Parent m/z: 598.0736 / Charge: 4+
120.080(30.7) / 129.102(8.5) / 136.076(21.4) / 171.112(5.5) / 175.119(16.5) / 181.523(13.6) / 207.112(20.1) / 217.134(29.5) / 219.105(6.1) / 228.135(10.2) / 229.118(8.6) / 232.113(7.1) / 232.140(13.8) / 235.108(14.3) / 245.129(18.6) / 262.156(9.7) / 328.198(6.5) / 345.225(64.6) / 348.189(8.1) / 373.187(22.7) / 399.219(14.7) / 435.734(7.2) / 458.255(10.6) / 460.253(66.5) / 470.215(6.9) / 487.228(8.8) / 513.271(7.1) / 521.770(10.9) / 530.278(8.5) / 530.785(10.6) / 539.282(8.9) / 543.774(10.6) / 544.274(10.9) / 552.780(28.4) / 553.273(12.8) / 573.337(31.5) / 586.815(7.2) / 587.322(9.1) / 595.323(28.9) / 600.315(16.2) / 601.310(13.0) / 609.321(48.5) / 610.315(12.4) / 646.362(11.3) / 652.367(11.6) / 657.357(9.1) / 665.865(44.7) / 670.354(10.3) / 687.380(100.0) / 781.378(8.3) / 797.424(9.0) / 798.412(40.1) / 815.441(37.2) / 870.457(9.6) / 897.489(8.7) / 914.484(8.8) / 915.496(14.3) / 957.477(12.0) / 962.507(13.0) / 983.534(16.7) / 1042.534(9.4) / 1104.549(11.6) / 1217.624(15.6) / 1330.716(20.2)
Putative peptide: AYKEHQLSFLLPFQNLDLGR
Chance of being right: 0.99
Modified residues: none
Molecular formula: C111H169N29O30
Precursor error: +2.6 ppm
Share of listed intensity explained: 77%
Measured neutral mass: 2388.265 Da
Identified fragments:
120.08: imm F
136.08: imm Y
171.11: int LG
175.12: y1
207.11: a2
217.13: int PF-CO
228.14: int NL
229.12: int LD
232.14: y2
235.11: b2
245.13: int PF
328.20: y3-NH3
345.23: y3
373.19: int PFQ
399.22: y7-H2O++
435.73: b7++
460.25: y4
487.23: int PFQN
521.77: y9-NH3++
530.28: y9++
543.77: b9-H2O++
544.27: b9-NH3++
552.78: b9++
573.34: y5
600.32: b10-H2O++
609.32: b10++
657.36: b11-NH3++
665.87: b11++
670.35: y6-NH3
687.38: y6
797.42: y7-H2O
798.41: y7-NH3
815.44: y7
870.46: b7
957.48: b8
962.51: y8
1042.53: y9-NH3
1104.55: b9
1217.62: b10
1330.72: b11

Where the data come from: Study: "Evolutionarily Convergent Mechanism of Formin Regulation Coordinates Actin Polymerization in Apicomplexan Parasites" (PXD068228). Sample species: Toxoplasma gondii ME49. Sample details: strain: ME49; extract: in-gel tryptic digest. Proteolytic enzyme: trypsin. The mass spectrometer used for acquisition was Orbitrap Eclipse.